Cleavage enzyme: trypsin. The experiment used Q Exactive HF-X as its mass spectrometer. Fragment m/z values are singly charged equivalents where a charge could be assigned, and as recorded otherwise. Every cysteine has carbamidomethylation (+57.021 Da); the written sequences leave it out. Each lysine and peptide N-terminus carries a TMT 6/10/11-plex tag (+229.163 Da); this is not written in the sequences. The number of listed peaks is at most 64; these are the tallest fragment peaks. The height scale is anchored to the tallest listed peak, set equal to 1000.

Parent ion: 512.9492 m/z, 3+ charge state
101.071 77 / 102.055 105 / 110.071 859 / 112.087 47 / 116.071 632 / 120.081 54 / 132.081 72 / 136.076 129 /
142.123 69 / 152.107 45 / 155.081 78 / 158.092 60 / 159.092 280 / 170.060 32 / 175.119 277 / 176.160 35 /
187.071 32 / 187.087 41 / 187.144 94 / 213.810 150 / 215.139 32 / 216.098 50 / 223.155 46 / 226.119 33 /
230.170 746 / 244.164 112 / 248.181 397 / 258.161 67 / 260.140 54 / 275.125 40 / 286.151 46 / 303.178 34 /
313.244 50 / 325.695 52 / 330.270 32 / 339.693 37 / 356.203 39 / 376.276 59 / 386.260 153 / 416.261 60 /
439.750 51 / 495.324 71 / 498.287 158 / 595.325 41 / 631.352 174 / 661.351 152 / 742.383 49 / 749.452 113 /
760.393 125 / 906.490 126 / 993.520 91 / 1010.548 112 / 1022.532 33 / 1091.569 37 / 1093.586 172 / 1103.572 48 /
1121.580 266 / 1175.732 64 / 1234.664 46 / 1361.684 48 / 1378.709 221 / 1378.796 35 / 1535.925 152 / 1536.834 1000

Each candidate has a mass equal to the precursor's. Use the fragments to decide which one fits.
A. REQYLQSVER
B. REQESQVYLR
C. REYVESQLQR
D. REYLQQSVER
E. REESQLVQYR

C

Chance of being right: 0.99
Fragment assignments: 175.119 (y1 +R), 303.178 (y2 +Q), 416.261 (y3 +L), 631.352 (y5 +SQ), 760.393 (y6 +E), 1022.532 (y8 +YV), 258.161 (b2^2 +RE), 339.693 (b3^2 +Y), 906.490 (b5 +VE), 993.520 (b6 +S), 1121.580 (b7 +Q), 1234.664 (b8 +L), 158.092 (y1-NH3), 286.151 (y2-NH3), 742.383 (y6-H2O), 498.287 (b2-NH3), 661.351 (b3-NH3), 1103.572 (b7-H2O), 1093.586 (a7), 1536.834 (precursor), 101.071 (Imm-Q), 102.055 (Imm-E), 112.087 (Imm-R-NH3), 136.076 (Imm-Y), 230.170 (intact tag)